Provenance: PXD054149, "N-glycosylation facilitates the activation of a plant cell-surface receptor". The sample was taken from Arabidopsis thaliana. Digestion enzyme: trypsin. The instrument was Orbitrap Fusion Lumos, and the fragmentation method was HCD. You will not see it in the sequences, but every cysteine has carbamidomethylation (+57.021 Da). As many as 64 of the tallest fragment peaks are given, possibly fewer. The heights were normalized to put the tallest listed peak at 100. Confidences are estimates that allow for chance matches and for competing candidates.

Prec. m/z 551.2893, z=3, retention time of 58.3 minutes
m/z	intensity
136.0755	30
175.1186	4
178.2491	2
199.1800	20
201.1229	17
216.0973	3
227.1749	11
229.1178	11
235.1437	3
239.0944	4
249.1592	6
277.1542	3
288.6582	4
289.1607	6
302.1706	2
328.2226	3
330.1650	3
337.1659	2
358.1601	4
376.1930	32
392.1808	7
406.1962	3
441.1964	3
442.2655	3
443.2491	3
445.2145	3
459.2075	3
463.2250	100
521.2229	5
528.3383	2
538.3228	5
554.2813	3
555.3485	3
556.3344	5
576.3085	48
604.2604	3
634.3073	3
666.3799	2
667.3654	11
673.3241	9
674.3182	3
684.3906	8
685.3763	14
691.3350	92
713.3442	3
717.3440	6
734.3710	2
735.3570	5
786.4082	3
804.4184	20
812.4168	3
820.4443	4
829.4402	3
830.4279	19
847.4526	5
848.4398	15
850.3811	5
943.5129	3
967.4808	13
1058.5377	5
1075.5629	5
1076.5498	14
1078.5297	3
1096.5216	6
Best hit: LLTN(deam)LEYLDLSSNR (prob. 98%)
PTMs: deamidation on N4; Chemical formula: C72H118N18O26; Monoisotopic mass: 1650.8465 Da; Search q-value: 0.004; Neutral mass: 1650.846 Da; Residues the ladder does not order: none
Matched peaks: 463.2250: y4 | 691.3350: y6 | 576.3085: y5 | 376.1930: y3 | 136.0755: imm(Y) | 804.4184: y7 | 199.1800: a2 | 830.4279: b7-H2O | 201.1229: int. LS | 848.4398: b7 | 1076.5498: b9 | 685.3763: b6 | 967.4808: y8 | 667.3654: b6-H2O | 227.1749: b2 | 229.1178: int. N(deam)L | 673.3241: y6-H2O | 392.1808: int. YLD | 1096.5216: y9 | 249.1592: int. YL-CO | 289.1607: y2 | 1058.5377: b9-H2O | 521.2229: int. N(deam)LEY | 538.3228: b5-H2O | 556.3344: b5 | 288.6582: y5^2 | 358.1601: int. N(deam)LE | 175.1186: y1 | 820.4443: a7 | 459.2075: int. TN(deam)LE | 786.4082: y7-H2O | 943.5129: b8-H2O | 406.1962: int. LEY | 277.1542: int. YL | 330.1650: int. LTN(deam) | 328.2226: b3 | 445.2145: y4-H2O | 443.2491: b4 | 713.3442: y12^2 | 528.3383: a5 | 337.1659: y6-H2O^2